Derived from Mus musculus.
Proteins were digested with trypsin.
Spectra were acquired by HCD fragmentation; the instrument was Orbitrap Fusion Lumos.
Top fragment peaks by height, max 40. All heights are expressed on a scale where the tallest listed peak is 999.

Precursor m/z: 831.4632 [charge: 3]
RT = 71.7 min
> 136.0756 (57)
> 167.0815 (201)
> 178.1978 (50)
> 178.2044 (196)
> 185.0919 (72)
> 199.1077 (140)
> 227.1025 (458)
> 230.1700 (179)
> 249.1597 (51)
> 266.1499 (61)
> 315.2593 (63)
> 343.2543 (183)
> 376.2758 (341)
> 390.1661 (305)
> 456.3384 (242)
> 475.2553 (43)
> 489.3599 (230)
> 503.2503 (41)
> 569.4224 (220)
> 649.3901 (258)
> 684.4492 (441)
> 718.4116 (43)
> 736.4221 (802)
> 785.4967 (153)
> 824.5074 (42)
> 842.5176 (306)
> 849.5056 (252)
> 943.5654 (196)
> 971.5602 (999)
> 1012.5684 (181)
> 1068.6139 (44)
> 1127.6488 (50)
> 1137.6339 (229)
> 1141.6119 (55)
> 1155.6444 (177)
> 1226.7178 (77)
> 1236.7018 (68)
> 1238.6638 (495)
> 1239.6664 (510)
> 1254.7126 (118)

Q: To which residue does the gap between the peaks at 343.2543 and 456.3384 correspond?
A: Here the gap is 113.0841, a match for leucine or isoleucine (L/I) with its residue mass of 113.0841.

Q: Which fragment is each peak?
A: 376.28 y1 +K[TMT6plex], 489.36 y2 +L, 649.39 y3 +C[Carbamidomethyl], 736.42 y4 +S, 849.51 y5 +I, 1012.57 y6 +Y, 1141.61 y7 +E, 1238.66 y8 +P, 343.25 b1 +[TMT6plex]-I, 456.34 b2 +L, 569.42 b3 +I, 684.45 b4 +D, 785.50 b5 +T, 842.52 b6 +G, 971.56 b7 +E, 1068.61 b8 +P, 1155.64 b9 +S, 1254.71 b10 +V, 718.41 y4-H2O, 824.51 b6-H2O, 1137.63 b9-H2O, 1236.70 b10-H2O, 315.26 a1, 943.57 a7, 1127.65 a9, 1226.72 a10, 167.08 internal PS-H2O, 185.09 internal PS, 199.11 internal EP-CO, 227.10 internal EP, 390.17 internal PEY, 503.25 internal PEYI, 136.08 Imm-Y, 230.17 cleaved tag, 1239.67 y8 M+1

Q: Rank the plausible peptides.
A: [TMT6plex]-ILIDTGEPSVPEYISC[Carbamidomethyl]LK[TMT6plex]
Confidence: 0.99

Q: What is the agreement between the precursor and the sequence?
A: Theoretical m/z = 831.4623, thus error = +1.1 ppm.

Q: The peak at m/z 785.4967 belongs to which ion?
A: m/z 785.4967 represents b5, namely the first 5 residues (ILIDT), charge 1+.